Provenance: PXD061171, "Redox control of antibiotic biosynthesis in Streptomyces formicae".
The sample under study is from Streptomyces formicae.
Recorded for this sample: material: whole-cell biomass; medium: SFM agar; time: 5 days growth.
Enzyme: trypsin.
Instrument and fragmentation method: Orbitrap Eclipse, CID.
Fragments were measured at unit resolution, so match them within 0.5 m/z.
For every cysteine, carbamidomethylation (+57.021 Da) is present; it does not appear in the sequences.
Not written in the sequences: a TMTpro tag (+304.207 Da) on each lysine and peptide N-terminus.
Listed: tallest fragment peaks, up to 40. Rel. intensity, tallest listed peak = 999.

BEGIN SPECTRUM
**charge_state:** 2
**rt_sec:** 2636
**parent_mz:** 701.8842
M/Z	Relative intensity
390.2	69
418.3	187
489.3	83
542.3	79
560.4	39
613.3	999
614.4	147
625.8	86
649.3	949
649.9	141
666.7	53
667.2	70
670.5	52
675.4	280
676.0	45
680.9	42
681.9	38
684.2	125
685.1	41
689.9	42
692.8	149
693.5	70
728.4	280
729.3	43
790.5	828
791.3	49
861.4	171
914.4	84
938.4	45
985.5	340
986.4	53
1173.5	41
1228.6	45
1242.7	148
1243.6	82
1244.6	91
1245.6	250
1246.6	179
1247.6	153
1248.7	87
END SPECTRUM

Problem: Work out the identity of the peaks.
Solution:
390.2 a1+
418.3 b1+
489.3 b2+
560.4 b3+
613.3 y6+
614.4 y6+ M+1
675.4 b4+
692.8 precursor-H2O++
728.4 y7+
729.3 y7+ M+1
790.5 b5+
791.3 b5+ M+1
861.4 b6+
914.4 y9+
985.5 y10+
986.4 y10+ M+1
1228.6 b10+

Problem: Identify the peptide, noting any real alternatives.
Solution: IAADDAPAQAR [very strong]

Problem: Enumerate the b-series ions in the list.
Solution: b1, b2, b3, b4, b5, b6 and b10.

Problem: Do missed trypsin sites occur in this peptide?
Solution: None present.

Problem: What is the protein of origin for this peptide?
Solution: Cys-tRNA(Pro) deacylase YbaK (KY5_1678, A0A291Q5B6), residues 292 to 302.

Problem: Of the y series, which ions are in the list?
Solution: y6, y7, y9 and y10.